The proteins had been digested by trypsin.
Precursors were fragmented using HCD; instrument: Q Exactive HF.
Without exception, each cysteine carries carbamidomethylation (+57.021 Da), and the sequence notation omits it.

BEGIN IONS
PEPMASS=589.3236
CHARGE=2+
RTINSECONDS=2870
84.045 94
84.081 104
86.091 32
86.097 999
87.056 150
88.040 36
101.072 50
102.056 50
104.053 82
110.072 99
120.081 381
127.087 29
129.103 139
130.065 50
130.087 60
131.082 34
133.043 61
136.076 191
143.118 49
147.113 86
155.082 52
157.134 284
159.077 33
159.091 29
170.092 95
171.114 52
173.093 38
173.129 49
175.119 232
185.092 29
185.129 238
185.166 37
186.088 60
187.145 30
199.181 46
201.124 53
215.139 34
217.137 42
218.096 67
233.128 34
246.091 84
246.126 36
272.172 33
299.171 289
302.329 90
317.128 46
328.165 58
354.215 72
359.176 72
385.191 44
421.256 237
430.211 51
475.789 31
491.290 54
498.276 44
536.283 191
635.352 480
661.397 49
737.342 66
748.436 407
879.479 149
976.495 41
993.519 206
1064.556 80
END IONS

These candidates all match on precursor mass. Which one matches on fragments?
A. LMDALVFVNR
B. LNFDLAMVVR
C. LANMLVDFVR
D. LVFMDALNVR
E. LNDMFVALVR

Final answer: C, LANMLVDFVR. Compare the matched b and y ions: 2 for A, 2 for B, 11 for C, 2 for D and 2 for E.

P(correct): 99%
Annotated peaks: y1+ +R at 175.119; y3+ +FV at 421.256; y4+ +D at 536.283; y5+ +V at 635.352; y6+ +L at 748.436; y7+ +M at 879.479; y8+ +N at 993.519; y9+ +A at 1064.556; b2+ +LA at 185.129; b3+ +N at 299.171; b4+ +M at 430.211; y8-NH3+ at 976.495; a2+ at 157.134; internal AN at 186.088; internal NM-CO at 218.096; internal NM at 246.091; internal ANM at 317.128; internal NML at 359.176; imm(L/I) at 86.097; imm(N) at 87.056; imm(D) at 88.040; imm(M) at 104.053; imm(F) at 120.081